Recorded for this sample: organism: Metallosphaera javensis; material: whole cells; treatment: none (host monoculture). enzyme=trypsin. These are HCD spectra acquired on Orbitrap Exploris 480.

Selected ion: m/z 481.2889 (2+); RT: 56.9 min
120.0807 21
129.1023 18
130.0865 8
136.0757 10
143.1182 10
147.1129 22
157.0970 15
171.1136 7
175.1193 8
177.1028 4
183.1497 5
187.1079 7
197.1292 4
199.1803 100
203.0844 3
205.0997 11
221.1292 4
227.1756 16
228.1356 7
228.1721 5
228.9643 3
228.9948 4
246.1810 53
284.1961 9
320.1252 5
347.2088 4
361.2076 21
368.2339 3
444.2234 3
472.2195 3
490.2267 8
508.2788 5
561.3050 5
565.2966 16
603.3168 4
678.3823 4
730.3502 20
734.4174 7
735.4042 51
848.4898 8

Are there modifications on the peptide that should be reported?
Yes. Mods: deamidation on N7.

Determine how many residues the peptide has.
Residue count: 9.

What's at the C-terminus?
That is lysine (K).

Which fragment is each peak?
199.1803 (a2), 246.1810 (y2), 735.4042 (y7), 147.1129 (y1), 120.0807 (imm. F), 361.2076 (y3), 129.1023 (y1-H2O), 565.2966 (y5), 227.1756 (b2), 143.1182 (internal IG-CO), 284.1961 (b3), 848.4898 (y8), 130.0865 (y1-NH3), 171.1136 (internal IG), 228.1356 (internal GLG), 320.1252 (internal GFN[Deamidated]), 228.1721 (y2-H2O), 508.2788 (y4), 678.3823 (y6)

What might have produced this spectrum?
- LIGLGFN[Deamidated]VK 99%

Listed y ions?
y1, y2, y3, y4, y5, y6, y7 and y8.

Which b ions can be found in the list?
b2 and b3.